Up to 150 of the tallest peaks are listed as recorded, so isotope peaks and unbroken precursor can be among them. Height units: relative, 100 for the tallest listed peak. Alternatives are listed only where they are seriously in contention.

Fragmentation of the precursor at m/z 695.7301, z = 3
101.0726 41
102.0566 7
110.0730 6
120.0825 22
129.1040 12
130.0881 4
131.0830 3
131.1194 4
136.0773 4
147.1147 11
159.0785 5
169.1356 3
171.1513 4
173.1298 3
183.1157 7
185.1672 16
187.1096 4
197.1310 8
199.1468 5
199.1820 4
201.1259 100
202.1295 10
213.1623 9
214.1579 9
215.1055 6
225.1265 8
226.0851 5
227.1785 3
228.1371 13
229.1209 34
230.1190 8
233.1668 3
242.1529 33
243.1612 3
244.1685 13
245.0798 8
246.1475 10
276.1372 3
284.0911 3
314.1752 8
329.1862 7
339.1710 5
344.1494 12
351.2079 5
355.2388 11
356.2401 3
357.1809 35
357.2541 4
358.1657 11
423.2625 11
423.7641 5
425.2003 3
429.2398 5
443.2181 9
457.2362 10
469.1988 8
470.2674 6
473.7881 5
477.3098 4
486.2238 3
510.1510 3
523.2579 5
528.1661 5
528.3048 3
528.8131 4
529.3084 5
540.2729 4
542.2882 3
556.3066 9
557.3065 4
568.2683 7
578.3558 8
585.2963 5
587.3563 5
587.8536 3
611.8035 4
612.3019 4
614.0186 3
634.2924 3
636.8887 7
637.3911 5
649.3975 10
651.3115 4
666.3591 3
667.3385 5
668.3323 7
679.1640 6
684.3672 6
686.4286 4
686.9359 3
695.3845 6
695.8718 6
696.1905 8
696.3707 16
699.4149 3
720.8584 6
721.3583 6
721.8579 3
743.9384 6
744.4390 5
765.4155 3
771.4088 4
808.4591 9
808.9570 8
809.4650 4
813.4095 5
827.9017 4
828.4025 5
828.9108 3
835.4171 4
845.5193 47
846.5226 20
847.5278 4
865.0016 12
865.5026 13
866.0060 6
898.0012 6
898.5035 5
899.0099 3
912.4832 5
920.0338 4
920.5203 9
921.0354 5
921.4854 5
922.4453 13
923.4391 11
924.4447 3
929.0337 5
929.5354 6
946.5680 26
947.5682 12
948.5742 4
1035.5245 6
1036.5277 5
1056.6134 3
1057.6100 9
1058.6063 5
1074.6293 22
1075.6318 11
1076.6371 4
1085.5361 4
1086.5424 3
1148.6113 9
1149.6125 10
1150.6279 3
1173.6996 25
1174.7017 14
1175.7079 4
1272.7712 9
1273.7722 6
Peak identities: imm. Q at 101.0726; imm. E at 102.0566; y1-H2O at 129.1040; y1-NH3 at 130.0881; y1 at 147.1147; internal-PV-CO at 169.1356; internal-VV-CO at 171.1513; internal-DV-CO at 187.1096; internal-PV at 197.1310; internal-VV at 199.1468; a2 at 201.1259; a2 M+1 at 202.1295; internal-LQ-CO at 214.1579; internal-DV at 215.1055; internal-VQ at 228.1371; b2 at 229.1209; internal-LQ at 242.1529; internal-ED at 245.0798; internal-DVV at 314.1752; a3 at 329.1862; b3-H2O at 339.1710; internal-EDV at 344.1494; internal-LQL at 355.2388; internal-LQL M+1 at 356.2401; b3 at 357.1809; internal-LED at 358.1657; y8^2 at 423.2625; y8^2 M+1 at 423.7641; internal-EDVV at 443.2181; internal-LEDV at 457.2362; b4 at 470.2674; y9^2 at 473.7881; y4 at 477.3098; internal-QLED at 486.2238; y10-H2O^2 at 528.8131; y10-NH3^2 at 529.3084; y5 at 578.3558; y11^2 at 587.3563; y11^2 M+1 at 587.8536; y12^2 at 636.8887; y12^2 M+1 at 637.3911; y6 at 649.3975; y13^2 at 686.4286; y13^2 M+1 at 686.9359; y14^2 at 743.9384; y14^2 M+1 at 744.4390; y15^2 at 808.4591; y15^2 M+1 at 808.9570; y15^2 M+2 at 809.4650; b7 at 813.4095; y8 at 845.5193; y8 M+1 at 846.5226; y8 M+2 at 847.5278; y16^2 at 865.0016; y16^2 M+1 at 865.5026; y16^2 M+2 at 866.0060; b8 at 912.4832; y17-H2O^2 at 920.0338; y17-NH3^2 at 920.5203; y17^2 at 929.0337; y17^2 M+1 at 929.5354; y9 at 946.5680; y9 M+1 at 947.5682; y9 M+2 at 948.5742; y10-H2O at 1056.6134; y10-NH3 at 1057.6100; y10-NH3 M+1 at 1058.6063; y10 at 1074.6293; y10 M+1 at 1075.6318; y10 M+2 at 1076.6371; y11 at 1173.6996; y11 M+1 at 1174.7017; y11 M+2 at 1175.7079; y12 at 1272.7712; y12 M+1 at 1273.7722
Peptide candidates: {"DLQLEDVVVQTPVATTTKK": "99%"}
Precursor mass error: +15.3 ppm
Share of listed intensity explained: 66%
Backbone bonds with an ion: 14 of 18
Observed mass: 2084.168 Da
Residues whose order the peaks leave open: D1-L2, P12-V13, T16-K18

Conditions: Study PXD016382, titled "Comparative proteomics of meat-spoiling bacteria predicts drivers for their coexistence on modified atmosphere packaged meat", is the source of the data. Conditions of this sample: material: bacterial cells; medium: meat simulation medium; time: exponential growth phase. The proteins underwent trypsin digestion. Fragment spectra were generated by HCD and measured on Q Exactive HF-X.